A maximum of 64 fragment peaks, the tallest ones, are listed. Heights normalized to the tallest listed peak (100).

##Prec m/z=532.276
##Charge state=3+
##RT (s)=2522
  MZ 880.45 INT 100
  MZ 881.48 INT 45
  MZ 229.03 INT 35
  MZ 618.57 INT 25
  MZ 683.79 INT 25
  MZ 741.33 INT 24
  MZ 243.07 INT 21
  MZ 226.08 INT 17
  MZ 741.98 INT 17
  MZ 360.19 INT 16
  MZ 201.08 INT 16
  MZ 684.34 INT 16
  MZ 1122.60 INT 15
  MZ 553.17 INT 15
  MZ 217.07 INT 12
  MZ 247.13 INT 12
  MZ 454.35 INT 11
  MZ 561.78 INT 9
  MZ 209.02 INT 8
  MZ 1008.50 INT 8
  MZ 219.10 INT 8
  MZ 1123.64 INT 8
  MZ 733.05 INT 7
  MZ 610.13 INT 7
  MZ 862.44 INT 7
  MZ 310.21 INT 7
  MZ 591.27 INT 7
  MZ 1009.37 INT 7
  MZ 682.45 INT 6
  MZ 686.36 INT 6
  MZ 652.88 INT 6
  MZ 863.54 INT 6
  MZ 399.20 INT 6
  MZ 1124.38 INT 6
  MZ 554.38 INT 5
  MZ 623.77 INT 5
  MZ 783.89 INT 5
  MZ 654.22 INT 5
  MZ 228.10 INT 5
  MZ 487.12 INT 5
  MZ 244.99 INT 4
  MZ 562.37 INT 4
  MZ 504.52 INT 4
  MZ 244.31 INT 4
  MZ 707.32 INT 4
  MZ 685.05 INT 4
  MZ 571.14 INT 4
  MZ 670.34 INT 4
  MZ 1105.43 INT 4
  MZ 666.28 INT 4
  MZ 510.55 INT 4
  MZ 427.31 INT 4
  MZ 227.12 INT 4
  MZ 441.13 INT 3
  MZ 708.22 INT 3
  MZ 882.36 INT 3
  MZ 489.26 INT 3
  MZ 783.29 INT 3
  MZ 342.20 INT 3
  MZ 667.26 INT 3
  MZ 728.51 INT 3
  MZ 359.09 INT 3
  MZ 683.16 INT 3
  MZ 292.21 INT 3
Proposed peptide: LDMINKPTEVGSYK
Confidence: near certain, 99%
Alternatives: none in contention
Mods: none
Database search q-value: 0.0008
Precursor neutral mass: 1593.806 Da
Stretches of unproven order: P7-T8, E9-V10, G11-S12, Y13-K14
Fragment matches: 310.21 is y2 | 454.35 is y4 | 682.45 is y6 | 880.45 is y8 | 1008.50 is y9 | 1122.60 is y10 | 561.78 is y10^2+ | 618.57 is y11^2+ | 683.79 is y12^2+ | 741.33 is y13^2+ | 229.03 is b2 | 360.19 is b3 | 292.21 is y2-H2O | 862.44 is y8-H2O | 201.08 is a2 | 881.48 is y8 13C

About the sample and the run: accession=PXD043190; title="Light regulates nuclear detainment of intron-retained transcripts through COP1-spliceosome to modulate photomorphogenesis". The sample was taken from Arabidopsis thaliana. Sample details: genotype: DCS5 overexpression (YFP tag); treatment: immunoprecipitation bait DCS5 (YFP tag). The proteins underwent trypsin digestion. Instrument: Orbitrap Fusion; fragmentation: HCD. Fragment masses are of low resolution, good to about 0.5 m/z.